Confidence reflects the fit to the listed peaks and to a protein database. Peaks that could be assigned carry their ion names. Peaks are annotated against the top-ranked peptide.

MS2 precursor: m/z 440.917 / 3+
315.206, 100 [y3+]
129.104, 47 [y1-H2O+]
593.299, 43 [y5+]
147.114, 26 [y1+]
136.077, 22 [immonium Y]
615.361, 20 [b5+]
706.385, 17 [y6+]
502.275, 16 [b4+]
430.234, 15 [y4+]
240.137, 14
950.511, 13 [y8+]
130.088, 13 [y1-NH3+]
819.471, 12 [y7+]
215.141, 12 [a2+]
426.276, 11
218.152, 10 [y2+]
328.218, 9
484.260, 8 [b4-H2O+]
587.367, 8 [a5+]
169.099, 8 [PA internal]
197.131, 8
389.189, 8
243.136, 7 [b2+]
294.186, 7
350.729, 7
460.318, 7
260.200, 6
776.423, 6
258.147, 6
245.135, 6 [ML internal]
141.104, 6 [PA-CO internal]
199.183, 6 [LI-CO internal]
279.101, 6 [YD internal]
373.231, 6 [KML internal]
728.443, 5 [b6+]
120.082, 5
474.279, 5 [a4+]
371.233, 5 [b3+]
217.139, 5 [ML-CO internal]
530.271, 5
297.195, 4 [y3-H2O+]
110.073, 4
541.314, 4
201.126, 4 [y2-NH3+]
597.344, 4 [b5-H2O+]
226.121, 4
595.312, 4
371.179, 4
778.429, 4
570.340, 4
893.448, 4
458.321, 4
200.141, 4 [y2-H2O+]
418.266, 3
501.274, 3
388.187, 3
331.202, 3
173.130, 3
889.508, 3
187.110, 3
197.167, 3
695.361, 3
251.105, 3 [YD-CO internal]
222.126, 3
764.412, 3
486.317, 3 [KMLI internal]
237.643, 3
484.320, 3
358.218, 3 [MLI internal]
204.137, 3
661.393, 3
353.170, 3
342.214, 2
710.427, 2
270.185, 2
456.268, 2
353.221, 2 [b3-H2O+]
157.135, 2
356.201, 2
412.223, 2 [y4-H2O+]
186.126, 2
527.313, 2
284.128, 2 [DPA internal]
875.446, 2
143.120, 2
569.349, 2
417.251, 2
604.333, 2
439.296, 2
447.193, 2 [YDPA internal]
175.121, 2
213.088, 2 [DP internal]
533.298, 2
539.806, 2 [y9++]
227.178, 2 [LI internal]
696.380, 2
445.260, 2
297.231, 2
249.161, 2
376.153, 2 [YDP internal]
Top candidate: [+42.0106]-LSKMLIYDPAK (99%)
Mods: acetylation on the N-terminus
Monoisotopic mass: 1319.7159 Da
Protein's organism: Homo sapiens

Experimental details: Source organism: Homo sapiens. The fragments were produced by HCD.